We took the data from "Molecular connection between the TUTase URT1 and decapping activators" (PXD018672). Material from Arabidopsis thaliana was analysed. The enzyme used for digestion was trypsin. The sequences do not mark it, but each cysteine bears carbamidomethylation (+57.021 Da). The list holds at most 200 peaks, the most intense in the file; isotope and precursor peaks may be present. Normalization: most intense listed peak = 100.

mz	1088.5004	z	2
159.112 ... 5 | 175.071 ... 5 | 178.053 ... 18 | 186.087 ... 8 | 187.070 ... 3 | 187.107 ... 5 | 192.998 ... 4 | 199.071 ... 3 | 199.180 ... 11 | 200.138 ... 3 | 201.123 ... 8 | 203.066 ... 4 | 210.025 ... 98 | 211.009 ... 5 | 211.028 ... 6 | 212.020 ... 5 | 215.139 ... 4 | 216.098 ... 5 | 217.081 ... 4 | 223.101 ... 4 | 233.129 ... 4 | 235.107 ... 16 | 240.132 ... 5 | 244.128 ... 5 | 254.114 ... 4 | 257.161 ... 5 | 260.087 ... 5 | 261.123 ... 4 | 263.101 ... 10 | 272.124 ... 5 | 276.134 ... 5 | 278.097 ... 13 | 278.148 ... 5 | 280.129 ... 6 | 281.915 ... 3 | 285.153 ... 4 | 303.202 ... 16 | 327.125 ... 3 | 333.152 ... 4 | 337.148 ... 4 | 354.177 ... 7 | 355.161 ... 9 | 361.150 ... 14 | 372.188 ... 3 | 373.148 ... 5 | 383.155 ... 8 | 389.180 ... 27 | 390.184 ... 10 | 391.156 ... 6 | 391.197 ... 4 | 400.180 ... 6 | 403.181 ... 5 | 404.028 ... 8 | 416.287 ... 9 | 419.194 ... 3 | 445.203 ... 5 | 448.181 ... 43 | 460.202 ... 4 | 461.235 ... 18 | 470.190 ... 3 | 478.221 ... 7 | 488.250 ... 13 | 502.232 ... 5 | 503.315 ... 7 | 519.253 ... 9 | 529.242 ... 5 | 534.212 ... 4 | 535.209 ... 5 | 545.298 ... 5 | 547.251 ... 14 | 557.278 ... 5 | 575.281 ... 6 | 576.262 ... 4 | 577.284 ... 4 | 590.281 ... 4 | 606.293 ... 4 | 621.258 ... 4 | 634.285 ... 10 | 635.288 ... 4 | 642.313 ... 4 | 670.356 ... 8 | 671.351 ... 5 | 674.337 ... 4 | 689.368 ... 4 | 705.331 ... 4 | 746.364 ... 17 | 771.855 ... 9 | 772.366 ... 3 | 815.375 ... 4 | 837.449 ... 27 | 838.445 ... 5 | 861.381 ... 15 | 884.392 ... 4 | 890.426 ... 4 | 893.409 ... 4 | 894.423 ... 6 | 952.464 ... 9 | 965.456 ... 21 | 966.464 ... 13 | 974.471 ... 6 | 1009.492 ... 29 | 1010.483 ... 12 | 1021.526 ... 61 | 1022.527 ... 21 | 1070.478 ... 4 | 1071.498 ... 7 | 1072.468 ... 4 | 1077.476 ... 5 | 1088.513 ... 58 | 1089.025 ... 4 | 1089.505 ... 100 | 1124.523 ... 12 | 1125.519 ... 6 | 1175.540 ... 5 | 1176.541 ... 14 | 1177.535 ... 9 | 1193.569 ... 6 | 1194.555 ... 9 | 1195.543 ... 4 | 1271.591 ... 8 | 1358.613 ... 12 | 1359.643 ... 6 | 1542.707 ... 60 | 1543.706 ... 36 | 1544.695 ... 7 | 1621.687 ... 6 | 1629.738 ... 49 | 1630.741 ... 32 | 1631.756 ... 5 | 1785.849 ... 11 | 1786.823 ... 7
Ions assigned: a2 = 235.107; internal GVS = 244.128; internal SPS-H2O = 254.114; b2 = 263.101; internal SPS = 272.124; internal QGV = 285.153; y3 = 303.202; internal QGVS = 372.188; b3-H2O = 373.148; b3 = 391.156; y4 = 416.287; internal PSSF = 419.194; b4 = 448.181; y5 = 503.315; a5 = 519.253; b5-H2O = 529.242; b5 = 547.251; b6 = 634.285; b6 M+1 = 635.288; y15²⁺ = 771.855; y16²⁺ = 815.375; y8 = 837.449; y8 M+1 = 838.445; y18²⁺ = 893.409; y9 = 952.464; y10 = 1009.492; y11 = 1124.523; y11 M+1 = 1125.519; y12 = 1271.591; y13 = 1358.613; y15 = 1542.707; y15 M+1 = 1543.706; y16 = 1629.738; y16 M+1 = 1630.741; y16 M+2 = 1631.756; y18 = 1785.849
Best candidate: DFQGVSPSSFDGN[Deamidated]GNYSIGVK 98%
PTMs: deamidation on N13
Error: +4.9 ppm
Intensity explained: 35%
Backbone bonds with an ion: 14 of 20
Protein match: Large ribosomal subunit protein uL5c (RPL5, O04603)
Residues: 168-188
Organism: Arabidopsis thaliana
Stretches of unproven order: D1-F2, P7-S8, G14-Y16, G19-K21